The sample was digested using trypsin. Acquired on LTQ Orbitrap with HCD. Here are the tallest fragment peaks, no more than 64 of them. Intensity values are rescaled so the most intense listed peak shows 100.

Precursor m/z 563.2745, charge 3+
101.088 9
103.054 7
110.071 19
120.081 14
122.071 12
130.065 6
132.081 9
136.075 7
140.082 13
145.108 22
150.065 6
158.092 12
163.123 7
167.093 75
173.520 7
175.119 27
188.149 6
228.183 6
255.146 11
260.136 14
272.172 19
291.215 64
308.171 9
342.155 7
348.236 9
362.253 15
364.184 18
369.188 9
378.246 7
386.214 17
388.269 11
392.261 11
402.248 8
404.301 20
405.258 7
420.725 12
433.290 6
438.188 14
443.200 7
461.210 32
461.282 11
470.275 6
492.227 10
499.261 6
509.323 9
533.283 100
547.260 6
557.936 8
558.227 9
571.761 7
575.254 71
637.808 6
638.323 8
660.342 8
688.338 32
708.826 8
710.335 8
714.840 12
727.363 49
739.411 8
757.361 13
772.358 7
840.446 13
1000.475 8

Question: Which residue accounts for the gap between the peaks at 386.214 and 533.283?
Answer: Spacing 147.069 -> phenylalanine (F), residue mass 147.068.

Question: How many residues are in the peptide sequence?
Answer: Length: 12 residues.

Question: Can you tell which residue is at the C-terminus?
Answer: Arginine, i.e. R.

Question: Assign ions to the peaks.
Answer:
mz,ion
175.119,y1+ +R
272.172,y2+ +P
386.214,y3+ +N
533.283,y4+ +F
727.363,y5+ +H[+57.0215]
364.184,y5++
840.446,y6+ +L
420.725,y6++
1000.475,y7+ +C[+57.0215]
714.840,y11++
260.136,b1+ +[+144.1021]-D
461.210,b3+ +SN
575.254,b4+ +N
688.338,b5+ +L
708.826,b10++
158.092,y1-NH3+
255.146,y2-NH3+
369.188,y3-NH3+
710.335,y5-NH3+
492.227,y7-NH3++
443.200,b3-H2O+
558.227,b4-NH3+
547.260,a4+
660.342,a5+
308.171,internal LH[+57.0215]
342.155,internal H[+57.0215]F
110.071,H immonium
120.081,F immonium
145.108,tag ion

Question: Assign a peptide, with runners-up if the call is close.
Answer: [+144.1021]-DSNNLC[+57.0215]LH[+57.0215]FNPR
How sure: strong
Other candidates: none in contention

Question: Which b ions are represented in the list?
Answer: b1, b3, b4, b5 and b10.

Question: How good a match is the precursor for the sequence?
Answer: The error is -0.1 ppm, given a calculated m/z of 563.2746.

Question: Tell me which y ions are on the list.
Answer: y1, y2, y3, y4, y5, y6, y7 and y11.

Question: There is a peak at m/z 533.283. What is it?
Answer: That's y4+ at m/z 533.283, in other words the last 4 residues (FNPR), charge 1+.